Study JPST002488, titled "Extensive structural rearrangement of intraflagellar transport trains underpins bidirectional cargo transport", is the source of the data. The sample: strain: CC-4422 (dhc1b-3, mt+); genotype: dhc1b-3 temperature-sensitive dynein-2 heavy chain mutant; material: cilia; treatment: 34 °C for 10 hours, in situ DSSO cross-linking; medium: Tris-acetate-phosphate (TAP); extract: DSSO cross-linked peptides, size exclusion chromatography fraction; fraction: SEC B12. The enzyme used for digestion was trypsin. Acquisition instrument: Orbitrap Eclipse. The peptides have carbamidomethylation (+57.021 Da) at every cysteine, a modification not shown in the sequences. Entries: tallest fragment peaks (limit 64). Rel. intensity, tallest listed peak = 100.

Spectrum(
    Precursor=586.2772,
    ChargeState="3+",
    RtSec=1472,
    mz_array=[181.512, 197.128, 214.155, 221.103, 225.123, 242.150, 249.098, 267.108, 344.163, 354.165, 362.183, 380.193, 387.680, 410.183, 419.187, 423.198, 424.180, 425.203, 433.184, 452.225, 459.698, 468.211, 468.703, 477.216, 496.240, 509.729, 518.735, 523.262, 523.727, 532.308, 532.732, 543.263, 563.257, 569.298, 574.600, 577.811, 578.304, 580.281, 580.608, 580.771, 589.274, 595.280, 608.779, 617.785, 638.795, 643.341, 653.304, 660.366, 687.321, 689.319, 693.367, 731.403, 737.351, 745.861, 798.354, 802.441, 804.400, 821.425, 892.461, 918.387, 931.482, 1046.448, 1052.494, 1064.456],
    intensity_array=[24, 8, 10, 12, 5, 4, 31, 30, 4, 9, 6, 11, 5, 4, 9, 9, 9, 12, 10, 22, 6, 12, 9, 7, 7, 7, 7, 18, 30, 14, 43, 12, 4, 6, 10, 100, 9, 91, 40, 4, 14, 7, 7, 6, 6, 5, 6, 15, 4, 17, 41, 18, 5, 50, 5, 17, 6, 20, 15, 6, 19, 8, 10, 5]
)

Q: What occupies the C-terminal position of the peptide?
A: Residue: arginine (R).

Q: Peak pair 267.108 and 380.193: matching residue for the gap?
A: Gap 113.085: leucine or isoleucine (L/I), residue mass 113.084.

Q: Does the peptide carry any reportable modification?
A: Nope.

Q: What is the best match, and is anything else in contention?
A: EHLTSHCAQLGAGYGR, firm, 99%

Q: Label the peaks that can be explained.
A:
452.225,y4+
523.262,y5+
580.281,y6+
693.367,y7+
821.425,y8+
892.461,y9+
1052.494,y10+
595.280,y11++
638.795,y12++
689.319,y13++
745.861,y14++
543.263,y15+++
267.108,b2+
380.193,b3+
433.184,b7++
468.703,b8++
1064.456,b9+
532.732,b9++
589.274,b10++
617.785,b11++
653.304,b12++
563.257,y6-NH3+
804.400,y8-NH3+
737.351,y14-NH3++
249.098,b2-H2O+
362.183,b3-H2O+
687.321,b6-H2O+
344.163,b6-H2O++
424.180,b7-H2O++
918.387,b8-H2O+
459.698,b8-H2O++
1046.448,b9-H2O+
523.727,b9-H2O++
608.779,b11-H2O++
580.608,precursor-NH3+++
214.155,int QL-CO
242.150,int QL